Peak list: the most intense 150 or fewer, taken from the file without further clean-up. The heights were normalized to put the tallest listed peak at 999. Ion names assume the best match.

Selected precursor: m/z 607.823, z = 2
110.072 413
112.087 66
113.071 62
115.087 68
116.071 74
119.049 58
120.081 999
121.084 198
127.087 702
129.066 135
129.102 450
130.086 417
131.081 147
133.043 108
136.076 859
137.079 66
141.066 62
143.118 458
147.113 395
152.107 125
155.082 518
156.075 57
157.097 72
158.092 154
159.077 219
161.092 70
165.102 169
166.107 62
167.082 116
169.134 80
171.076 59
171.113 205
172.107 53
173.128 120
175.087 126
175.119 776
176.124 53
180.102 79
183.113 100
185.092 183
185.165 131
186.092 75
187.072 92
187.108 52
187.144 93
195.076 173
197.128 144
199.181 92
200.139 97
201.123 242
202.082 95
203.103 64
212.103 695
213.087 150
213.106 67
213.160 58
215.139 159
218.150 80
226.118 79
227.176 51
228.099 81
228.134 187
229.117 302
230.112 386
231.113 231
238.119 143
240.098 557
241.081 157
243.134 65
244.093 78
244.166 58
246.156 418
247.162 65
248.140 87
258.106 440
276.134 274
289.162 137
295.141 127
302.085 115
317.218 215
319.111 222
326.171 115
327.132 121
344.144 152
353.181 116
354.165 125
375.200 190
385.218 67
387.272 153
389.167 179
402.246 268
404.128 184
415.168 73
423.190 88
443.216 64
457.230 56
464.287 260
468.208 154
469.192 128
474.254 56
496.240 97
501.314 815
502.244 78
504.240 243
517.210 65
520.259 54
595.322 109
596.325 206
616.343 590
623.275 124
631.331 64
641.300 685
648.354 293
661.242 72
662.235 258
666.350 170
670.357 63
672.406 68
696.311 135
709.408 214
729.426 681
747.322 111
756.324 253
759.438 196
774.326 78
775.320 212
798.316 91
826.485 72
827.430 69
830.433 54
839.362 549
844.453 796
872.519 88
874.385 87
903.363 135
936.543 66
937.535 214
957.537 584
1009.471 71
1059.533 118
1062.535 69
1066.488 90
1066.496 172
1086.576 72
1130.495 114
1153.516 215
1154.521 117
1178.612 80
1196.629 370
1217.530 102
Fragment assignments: 175.119 is y1+ +R, 289.162 is y2+ +N, 402.246 is y3+ +L, 501.314 is y4+ +V, 616.343 is y5+ +D, 729.426 is y6+ +L, 844.453 is y7+ +D, 957.537 is y8+ +I, 1086.576 is y9+ +E, 258.106 is b2+ +QE, 158.092 is y1-NH3+, 385.218 is y3-NH3+, 827.430 is y7-NH3+, 240.098 is b2-H2O+, 241.081 is b2-NH3+, 353.181 is b3-H2O+, 354.165 is b3-NH3+, 468.208 is b4-H2O+, 469.192 is b4-NH3+, 230.112 is a2+, 344.144 is DLD internal, 443.216 is DLDV internal, 457.230 is IDLD internal, 112.087 is Imm-R-NH3, 176.124 is y1+ iso1
Peptide: QEIDLDVLNR (99%)
Calculated mass: 1213.6303 Da
Share of listed intensity explained: 26%
Bond coverage: 9 of 9
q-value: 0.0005
Order not shown by the fragments: none

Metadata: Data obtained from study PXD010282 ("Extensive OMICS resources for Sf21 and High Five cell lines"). The study's record names Spodoptera frugiperda and Trichoplusia ni. Experimental condition: strain: Sf21; material: cells; extract: tryptic peptides, high pH reversed-phase prefractionated; method: MaxQuant Andromeda peak list, HCD FTMS. Protein cleavage by trypsin. Fragment peaks have been charge-reduced to 1+ wherever their charge could be determined.